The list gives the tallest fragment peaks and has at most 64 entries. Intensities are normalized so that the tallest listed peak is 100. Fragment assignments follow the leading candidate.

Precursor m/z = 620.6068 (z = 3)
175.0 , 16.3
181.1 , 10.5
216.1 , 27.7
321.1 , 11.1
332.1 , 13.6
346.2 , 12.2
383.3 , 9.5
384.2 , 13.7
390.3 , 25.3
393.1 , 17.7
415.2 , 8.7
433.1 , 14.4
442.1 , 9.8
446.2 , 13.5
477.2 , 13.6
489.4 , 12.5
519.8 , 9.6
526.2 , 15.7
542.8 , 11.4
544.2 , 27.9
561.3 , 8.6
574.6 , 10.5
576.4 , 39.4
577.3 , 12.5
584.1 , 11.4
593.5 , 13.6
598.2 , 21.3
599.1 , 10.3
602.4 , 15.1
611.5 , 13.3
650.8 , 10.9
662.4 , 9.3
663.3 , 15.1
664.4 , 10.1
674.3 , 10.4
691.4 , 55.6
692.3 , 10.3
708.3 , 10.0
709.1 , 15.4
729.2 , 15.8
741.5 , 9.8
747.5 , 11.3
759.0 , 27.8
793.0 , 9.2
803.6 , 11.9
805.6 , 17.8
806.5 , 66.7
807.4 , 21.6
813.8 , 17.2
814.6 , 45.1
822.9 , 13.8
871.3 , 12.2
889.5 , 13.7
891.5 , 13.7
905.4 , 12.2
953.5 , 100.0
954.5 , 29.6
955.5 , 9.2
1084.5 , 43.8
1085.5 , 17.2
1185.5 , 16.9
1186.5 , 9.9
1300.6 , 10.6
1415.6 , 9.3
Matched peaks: 175.0 (y1 +R) | 390.3 (y3 +SK) | 489.4 (y4 +V) | 576.4 (y5 +S) | 691.4 (y6 +D) | 346.2 (y6++) | 806.5 (y7 +D) | 953.5 (y8 +F) | 477.2 (y8++) | 1084.5 (y9 +M) | 542.8 (y9++) | 1185.5 (y10 +T) | 593.5 (y10++) | 1300.6 (y11 +D) | 650.8 (y11++) | 1415.6 (y12 +D) | 708.3 (y12++) | 759.0 (y13++ +T) | 822.9 (y14++ +Q) | 216.1 (b2 +SQ) | 577.3 (y5 isotope) | 692.3 (y6 isotope) | 807.4 (y7 isotope) | 954.5 (y8 isotope) | 1085.5 (y9 isotope) | 1186.5 (y10 isotope)
Top candidate: SQQTDDTMFDDSVSKR
Conf.: 0.99
Mods: none; Formula: C74H118N22O32S; Backbone bonds with an ion: 13 of 15; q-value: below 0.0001; Residues the ladder does not order: S1-Q2, S14-K15

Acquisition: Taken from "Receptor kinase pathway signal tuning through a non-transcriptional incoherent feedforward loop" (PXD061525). Source organism: Arabidopsis thaliana. The study asks how CLE45 peptide signalling through the receptor kinase BAM3 regulates its downstream effector MAKR5 in Arabidopsis vascular development. MAKR5-GFP was immunoprecipitated from wild-type or bam3-2 backgrounds after mock or CLE45 treatment in three experiments (roots, seedlings, VISUAL-assay cotyledons). Interactors and MAKR5 phosphorylation were analysed by LC-MS/MS. Conditions of this sample: treatment: CLE45 peptide; material: roots; dose: 20 nM; time: 3 h treatment; extract: anti-GFP immunoprecipitate, gel lane 15-250 kDa. Cleavage enzyme: trypsin. MS used: Orbitrap Fusion. Fragments were measured at unit resolution, so match them within 0.5 m/z.